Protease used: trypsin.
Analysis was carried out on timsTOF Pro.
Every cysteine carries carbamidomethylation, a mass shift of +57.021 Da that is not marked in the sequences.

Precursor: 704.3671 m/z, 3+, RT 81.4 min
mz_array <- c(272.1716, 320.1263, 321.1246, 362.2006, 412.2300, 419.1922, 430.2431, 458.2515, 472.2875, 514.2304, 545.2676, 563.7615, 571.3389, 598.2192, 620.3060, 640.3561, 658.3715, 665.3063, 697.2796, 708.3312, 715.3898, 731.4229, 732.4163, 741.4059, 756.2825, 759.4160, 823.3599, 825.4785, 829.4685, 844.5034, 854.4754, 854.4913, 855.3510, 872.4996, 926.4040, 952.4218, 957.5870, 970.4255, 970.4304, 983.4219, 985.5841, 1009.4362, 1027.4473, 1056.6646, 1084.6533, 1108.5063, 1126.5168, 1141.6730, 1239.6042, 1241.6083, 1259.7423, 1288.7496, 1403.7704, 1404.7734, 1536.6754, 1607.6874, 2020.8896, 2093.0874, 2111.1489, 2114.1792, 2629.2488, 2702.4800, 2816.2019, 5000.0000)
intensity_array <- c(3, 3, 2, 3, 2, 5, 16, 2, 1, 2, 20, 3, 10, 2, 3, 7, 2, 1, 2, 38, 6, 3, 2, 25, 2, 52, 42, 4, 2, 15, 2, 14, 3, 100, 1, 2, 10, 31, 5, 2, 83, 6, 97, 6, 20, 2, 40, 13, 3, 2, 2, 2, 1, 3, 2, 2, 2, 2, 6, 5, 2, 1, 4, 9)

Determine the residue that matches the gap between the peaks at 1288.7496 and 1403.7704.
The interval measures 115.0208 and matches aspartate (D), residue mass 115.0269.

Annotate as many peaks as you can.
ion	m/z
y2 +PR	272.1716
y4 +GT	430.2431
y5 +D	545.2676
y6 +Y	708.3312
y7 +D	823.3599
y8 +F	970.4255
y9 +G	1027.4473
y9 2+	514.2304
y10 +V	1126.5168
y10 2+	563.7615
y11 +I	1239.6042
y11 2+	620.3060
b4	458.2515
b5 +L	571.3389
b6 +S	658.3715
b7 +T	759.4160
b8 +L	872.4996
b9 +I	985.5841
b10 +V	1084.6533
b11 +G	1141.6730
b12 +F	1288.7496
b13 +D	1403.7704
y4-H2O	412.2300
y8-H2O	952.4218
y9-H2O	1009.4362
y10-H2O	1108.5063
b6-H2O	640.3561
b7-H2O	741.4059
b8-H2O	854.4913
a7	731.4229
a8	844.5034
a9	957.5870
a10	1056.6646
internal GFD	320.1263
internal VGFD	419.1922

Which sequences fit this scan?
RPFGLSTLIVGFDYDGTPR (0.99)

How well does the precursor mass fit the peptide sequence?
The mass error is -2.5 ppm, as the calculated m/z is 704.3689.

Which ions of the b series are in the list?
b4, b5, b6, b7, b8, b9, b10, b11, b12 and b13.

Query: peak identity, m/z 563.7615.
m/z: 563.7615 | Ion: y10 2+ | Description: the last 10 residues (VGFDYDGTPR), charge 2+

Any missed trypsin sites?
Count: 0.